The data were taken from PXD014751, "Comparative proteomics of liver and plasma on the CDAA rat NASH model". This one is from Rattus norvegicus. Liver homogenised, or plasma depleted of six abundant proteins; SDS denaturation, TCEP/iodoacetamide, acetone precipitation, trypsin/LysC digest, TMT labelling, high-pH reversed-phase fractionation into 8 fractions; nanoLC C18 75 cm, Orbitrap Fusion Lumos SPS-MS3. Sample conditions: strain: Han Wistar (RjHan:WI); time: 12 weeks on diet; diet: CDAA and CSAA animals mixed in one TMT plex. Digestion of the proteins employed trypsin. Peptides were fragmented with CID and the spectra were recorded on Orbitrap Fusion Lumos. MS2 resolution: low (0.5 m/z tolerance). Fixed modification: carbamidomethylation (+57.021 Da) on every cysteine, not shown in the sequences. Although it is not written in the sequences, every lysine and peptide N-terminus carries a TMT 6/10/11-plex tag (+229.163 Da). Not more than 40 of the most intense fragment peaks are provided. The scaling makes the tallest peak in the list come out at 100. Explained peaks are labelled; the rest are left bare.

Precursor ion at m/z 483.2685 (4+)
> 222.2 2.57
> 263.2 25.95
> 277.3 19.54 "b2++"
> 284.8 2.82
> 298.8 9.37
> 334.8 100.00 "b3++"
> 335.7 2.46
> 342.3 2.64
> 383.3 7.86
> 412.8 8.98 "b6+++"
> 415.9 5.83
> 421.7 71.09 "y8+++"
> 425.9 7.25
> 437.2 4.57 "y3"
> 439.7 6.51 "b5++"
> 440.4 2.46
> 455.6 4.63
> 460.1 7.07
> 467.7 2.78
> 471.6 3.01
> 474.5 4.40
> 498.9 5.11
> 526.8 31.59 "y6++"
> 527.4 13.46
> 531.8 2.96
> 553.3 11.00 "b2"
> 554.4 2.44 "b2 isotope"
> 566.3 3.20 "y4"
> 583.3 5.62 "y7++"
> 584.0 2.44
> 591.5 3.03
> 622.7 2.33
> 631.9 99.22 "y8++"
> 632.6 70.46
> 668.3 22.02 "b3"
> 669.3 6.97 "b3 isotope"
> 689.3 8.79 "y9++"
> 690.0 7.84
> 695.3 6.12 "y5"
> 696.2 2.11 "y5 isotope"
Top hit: WHDPIKEEVYR
Match confidence: secure, 99%
Lower-ranked matches: none found
Mods: only the fixed ones; Elemental formula: C84[13C]8H138N20[15N]2O23; Protein: Palmitoyl-protein thioesterase 1 (Ppt1, P45479); Location: 186-196; Species: Rattus norvegicus; Termini: one end was not made by the enzyme; Order not fixed by the main ion series: W1-H2, V9-R11